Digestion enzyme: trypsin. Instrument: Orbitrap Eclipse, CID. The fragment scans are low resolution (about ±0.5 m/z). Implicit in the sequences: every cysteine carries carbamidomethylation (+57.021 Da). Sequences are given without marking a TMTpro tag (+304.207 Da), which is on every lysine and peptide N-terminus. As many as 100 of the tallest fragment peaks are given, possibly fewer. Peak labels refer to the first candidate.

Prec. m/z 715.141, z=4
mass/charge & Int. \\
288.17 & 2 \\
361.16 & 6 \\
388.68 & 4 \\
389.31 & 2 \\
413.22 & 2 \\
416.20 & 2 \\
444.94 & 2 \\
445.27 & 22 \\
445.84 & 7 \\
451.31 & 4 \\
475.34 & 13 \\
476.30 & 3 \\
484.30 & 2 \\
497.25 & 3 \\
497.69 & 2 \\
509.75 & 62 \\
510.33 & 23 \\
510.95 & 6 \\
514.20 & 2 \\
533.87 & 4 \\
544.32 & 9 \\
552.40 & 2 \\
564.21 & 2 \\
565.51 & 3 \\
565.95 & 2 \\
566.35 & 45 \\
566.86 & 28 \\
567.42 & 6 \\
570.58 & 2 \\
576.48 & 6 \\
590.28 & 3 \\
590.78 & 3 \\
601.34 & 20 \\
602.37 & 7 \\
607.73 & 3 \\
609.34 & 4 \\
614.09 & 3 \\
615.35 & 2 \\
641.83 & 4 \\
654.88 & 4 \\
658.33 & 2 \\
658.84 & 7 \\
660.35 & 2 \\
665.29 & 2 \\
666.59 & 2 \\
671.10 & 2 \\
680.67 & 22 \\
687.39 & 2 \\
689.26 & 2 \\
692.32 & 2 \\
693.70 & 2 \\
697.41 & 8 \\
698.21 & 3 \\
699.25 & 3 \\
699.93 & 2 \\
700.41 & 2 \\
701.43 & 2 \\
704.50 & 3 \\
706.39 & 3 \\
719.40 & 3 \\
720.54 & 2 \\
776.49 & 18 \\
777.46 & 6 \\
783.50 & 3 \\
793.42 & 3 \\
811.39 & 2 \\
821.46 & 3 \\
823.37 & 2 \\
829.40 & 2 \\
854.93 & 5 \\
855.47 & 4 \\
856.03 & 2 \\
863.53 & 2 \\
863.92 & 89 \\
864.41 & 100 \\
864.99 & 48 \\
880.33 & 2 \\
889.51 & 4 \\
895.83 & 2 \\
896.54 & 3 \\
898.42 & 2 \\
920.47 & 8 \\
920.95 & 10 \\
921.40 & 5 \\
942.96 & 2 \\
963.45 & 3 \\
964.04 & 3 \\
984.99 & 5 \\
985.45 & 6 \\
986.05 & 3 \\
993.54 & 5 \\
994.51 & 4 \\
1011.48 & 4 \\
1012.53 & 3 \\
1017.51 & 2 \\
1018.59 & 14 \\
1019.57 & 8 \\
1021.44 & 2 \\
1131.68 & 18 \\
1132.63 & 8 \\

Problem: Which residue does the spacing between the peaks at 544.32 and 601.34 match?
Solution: The spacing of 57.02 matches glycine (G), whose residue mass is 57.02.

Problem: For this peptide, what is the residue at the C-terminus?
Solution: R, that is, arginine.

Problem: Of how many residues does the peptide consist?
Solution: The peptide has 23 residues.

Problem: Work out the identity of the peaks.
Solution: y2 +LR (288.17), y3 +Q (416.20), y4 +Q (544.32), y5 +G (601.34), y9 (1017.51), y15++ (864.41), y16++ +I (920.47), y17++ +E (984.99), b2 +AV (475.34), b4 +PF (719.40), b5 +G (776.49), b6 +L (889.51), b6++ (445.27), b7 +E (1018.59), b8 +I (1131.68), b8++ (566.35), b7++ or y9++ (509.75), b2 M+1 (476.30), y5 M+1 (602.37), b5 M+1 (777.46), b7 M+1 (1019.57), b8 M+1 (1132.63)

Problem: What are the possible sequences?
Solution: {"AVPFGLEIPWETPVTSIDGQQLR": "99%"}

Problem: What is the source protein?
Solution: Putative sporulation-control protein (KY5_1696, A0A291Q5K7), residues 91 to 113.

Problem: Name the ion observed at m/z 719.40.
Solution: That peak, m/z 719.40, is b4: the first 4 residues (AVPF), charge 1+.